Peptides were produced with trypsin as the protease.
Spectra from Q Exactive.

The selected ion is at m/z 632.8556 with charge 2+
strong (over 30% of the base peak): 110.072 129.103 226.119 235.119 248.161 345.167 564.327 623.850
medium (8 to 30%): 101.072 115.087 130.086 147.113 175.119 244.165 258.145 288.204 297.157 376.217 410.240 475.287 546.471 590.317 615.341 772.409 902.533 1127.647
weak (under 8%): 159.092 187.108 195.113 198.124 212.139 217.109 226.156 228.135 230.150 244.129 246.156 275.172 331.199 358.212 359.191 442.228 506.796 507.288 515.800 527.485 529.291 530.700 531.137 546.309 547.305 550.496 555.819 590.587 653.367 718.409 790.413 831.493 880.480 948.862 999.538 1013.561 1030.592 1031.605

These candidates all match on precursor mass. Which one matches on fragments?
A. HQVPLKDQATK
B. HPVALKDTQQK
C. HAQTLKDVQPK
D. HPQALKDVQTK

Best fit: D

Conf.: 0.99
Annotation: {"imm(H)": 110.072, "b2+": 235.119, "parent-H2O++": 623.850, "y10++": 564.327, "b3-H2O+": 345.167, "y1-H2O+": 129.103, "y2+": 248.161, "internal PQ": 226.119, "y1+": 147.113, "y4+": 475.287, "y8+": 902.533, "y10+": 1127.647, "internal PQA": 297.157, "y5+": 590.317, "imm(Q)": 101.072, "y1-NH3+": 130.086, "internal PQAL": 410.240, "y3+": 376.217, "b7-H2O+": 772.409, "internal PQ-CO": 198.124, "y3-H2O+": 358.212, "y10-NH3++": 555.819, "y2-H2O+": 230.150, "b9-H2O+": 999.538, "y9-NH3+": 1013.561, "y7+": 831.493, "y9+": 1030.592, "internal VQ": 228.135, "b7+": 790.413, "b5+": 547.305, "y3-NH3+": 359.191, "y6+": 718.409, "internal KD": 244.129, "y9-H2O++": 506.796, "y9-NH3++": 507.288, "b2-H2O+": 217.109, "internal PQALKD": 653.367, "b5-H2O+": 529.291, "y9++": 515.800}